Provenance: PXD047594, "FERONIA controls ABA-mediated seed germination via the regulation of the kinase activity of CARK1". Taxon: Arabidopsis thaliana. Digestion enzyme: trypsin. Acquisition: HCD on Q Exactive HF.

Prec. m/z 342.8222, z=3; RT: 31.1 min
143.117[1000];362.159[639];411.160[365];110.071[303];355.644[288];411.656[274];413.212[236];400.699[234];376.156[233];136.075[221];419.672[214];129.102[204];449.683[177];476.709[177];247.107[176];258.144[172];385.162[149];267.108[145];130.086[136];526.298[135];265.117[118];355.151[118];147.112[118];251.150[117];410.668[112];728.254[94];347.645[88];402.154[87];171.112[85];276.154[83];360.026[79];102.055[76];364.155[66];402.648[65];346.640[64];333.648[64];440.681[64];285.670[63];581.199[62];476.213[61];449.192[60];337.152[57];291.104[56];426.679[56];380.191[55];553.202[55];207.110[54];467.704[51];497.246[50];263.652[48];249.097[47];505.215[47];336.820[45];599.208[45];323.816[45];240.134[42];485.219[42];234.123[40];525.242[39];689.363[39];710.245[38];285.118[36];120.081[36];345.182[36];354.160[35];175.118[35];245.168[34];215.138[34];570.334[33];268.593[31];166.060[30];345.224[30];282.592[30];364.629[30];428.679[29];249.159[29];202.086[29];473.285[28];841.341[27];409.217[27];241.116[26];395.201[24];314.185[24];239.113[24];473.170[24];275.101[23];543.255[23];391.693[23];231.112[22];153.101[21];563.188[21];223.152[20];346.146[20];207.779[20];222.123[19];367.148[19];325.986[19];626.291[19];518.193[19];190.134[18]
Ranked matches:
  GLEYLHEK, carrying a calcium ion in place of two protons (+37.947 Da) at an undetermined site	high, 90%
Precursor neutral mass: 1025.445 Da
Annotation: 147.112 is y1 +K | 276.154 is y2 +E | 413.212 is y3 +H | 207.110 is y3++ | 526.298 is y4 +L | 263.652 is y4++ | 689.363 is y5 +Y | 345.182 is y5++ | 428.679 is y6++ +E(+37.95) | 485.219 is y7++ +L | 323.816 is y7+++ | 171.112 is b2 +GL | 376.156 is b6++ | 440.681 is b7++ +E | 129.102 is y1-H2O | 130.086 is y1-NH3 | 258.144 is y2-H2O | 395.201 is y3-H2O | 419.672 is y6-H2O++ | 476.213 is y7-H2O++ | 476.709 is y7-NH3++ | 153.101 is b2-H2O | 367.148 is b6-H2O++ | 143.117 is a2 | 336.820 is p-H2O+++ | 337.152 is p-NH3+++ | 380.191 is internal LHE | 543.255 is internal YLHE | 581.199 is internal E(+37.95)YLH | 102.055 is Imm-E | 110.071 is Imm-H | 136.075 is Imm-Y